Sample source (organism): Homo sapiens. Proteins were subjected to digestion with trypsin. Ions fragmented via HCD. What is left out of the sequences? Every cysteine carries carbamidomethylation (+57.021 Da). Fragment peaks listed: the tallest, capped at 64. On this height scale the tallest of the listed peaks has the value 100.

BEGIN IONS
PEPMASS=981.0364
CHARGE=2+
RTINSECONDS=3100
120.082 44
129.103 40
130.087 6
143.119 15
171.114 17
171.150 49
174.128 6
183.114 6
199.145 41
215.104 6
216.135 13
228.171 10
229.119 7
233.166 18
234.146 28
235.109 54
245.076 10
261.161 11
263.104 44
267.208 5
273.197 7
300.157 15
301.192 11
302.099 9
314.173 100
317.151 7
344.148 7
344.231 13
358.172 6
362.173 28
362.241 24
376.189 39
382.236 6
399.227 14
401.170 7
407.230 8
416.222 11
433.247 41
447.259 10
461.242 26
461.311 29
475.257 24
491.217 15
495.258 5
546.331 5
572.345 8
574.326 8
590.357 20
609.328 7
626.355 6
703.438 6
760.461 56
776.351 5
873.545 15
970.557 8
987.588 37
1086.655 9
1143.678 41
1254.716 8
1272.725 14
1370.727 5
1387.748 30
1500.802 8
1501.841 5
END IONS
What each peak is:
* 314.173 = b3
* 760.461 = y7
* 235.109 = DF-CO internal
* 171.150 = a2
* 120.082 = imm. F
* 263.104 = DF internal
* 1143.678 = y11
* 199.145 = b2
* 433.247 = a4
* 129.103 = y1-H2O
* 376.189 = DFI internal
* 987.588 = y9
* 1387.748 = y13
* 461.311 = y4
* 234.146 = y2
* 362.173 = VDF internal
* 461.242 = b4
* 362.241 = y3
* 475.257 = VDFI internal
* 590.357 = y5
* 233.166 = FI-CO internal
* 171.114 = IG internal
* 143.119 = IG-CO internal
* 300.157 = GLE internal
* 491.217 = DFID internal
* 873.545 = y8
* 399.227 = GLEV internal
* 1272.725 = y12
* 216.135 = y2-H2O
* 344.231 = y3-H2O
* 261.161 = FI internal
* 228.171 = VK internal
* 245.076 = DE internal
* 302.099 = DEG internal
* 1086.655 = y10
* 1254.716 = y12-H2O
* 970.557 = y9-NH3
* 574.326 = b5
* 572.345 = y11++
* 229.119 = ID internal
* 401.170 = DEGV internal
* 703.438 = y6
* 130.087 = y1-NH3
* 215.104 = VD internal
* 1370.727 = y13-NH3
* 546.331 = a5
Best match: VVDFIDEGVNIGLEVKSK
ID confidence: very strong, 99%
Not ruled out: none found
Modifications: none
Chemical formula: C88H145N21O29
Error: +3.3 ppm
Share of listed intensity explained: 89%
Species: Homo sapiens
Observed mass: 1960.058 Da
Order not fixed by the main ion series: S17-K18